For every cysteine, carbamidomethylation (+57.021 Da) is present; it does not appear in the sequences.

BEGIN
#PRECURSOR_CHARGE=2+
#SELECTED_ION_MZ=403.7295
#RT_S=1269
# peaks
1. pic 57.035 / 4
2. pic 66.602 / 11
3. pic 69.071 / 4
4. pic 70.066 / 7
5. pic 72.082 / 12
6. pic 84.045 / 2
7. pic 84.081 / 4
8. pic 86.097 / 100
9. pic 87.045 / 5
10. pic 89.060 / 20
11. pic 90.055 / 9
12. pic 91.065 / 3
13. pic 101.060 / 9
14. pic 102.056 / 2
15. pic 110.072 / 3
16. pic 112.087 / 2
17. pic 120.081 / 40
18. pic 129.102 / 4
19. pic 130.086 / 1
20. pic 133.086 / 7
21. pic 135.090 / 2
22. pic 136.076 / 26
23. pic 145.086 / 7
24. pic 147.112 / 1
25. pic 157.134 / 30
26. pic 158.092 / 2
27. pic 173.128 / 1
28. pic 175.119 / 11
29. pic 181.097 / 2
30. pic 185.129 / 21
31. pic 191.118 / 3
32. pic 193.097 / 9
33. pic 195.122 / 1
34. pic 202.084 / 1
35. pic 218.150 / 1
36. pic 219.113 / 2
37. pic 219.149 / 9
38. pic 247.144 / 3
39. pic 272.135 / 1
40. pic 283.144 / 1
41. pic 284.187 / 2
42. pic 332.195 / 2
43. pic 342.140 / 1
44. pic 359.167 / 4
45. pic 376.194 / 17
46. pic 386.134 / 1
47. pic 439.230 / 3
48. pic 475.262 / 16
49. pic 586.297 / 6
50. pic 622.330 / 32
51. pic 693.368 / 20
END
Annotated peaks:
175.119  y1
376.194  y3
475.262  y4
622.330  y5
693.368  y6
185.129  b2
332.195  b3
158.092  y1-NH3
272.135  y2-NH3
359.167  y3-NH3
157.134  a2
191.118  internal AF-CO
202.084  internal SN
219.113  internal AF
219.149  internal FV-CO
247.144  internal FV
72.082  Imm-V
86.097  Imm-L/I
112.087  Imm-R-NH3
120.081  Imm-F
Putative peptide: IAFVSNR [tentative]; alternatively LAFVSNR [tentative]
Mass alone cannot separate the I and L versions.
Measured neutral mass: 805.444 Da

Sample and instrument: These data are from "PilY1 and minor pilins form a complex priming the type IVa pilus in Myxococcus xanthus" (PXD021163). Sample origin: Myxococcus xanthus DK 1622. The sample: strain: DK1622 derivative. Peptides were produced with trypsin as the protease. Spectrometer: Q Exactive.